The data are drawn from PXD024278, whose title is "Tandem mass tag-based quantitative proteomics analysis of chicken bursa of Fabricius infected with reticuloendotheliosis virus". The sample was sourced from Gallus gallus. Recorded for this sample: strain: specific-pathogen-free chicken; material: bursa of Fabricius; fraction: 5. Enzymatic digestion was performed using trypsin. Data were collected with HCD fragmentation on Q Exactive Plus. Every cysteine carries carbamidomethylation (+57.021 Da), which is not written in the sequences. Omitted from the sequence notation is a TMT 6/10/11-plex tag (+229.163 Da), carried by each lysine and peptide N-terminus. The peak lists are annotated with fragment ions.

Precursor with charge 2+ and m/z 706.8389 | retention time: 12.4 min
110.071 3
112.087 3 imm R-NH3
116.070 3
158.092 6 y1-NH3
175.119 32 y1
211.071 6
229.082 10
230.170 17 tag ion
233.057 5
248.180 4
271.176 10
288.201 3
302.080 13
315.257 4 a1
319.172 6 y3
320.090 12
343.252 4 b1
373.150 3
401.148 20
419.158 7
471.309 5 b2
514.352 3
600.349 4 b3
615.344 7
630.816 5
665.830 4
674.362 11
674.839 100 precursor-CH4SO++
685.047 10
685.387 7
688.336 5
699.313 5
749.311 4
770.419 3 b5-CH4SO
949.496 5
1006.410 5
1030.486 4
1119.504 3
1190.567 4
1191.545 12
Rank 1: LQESM(ox)MEGSR (0.60); or LQESMM(ox)EGSR (0.40)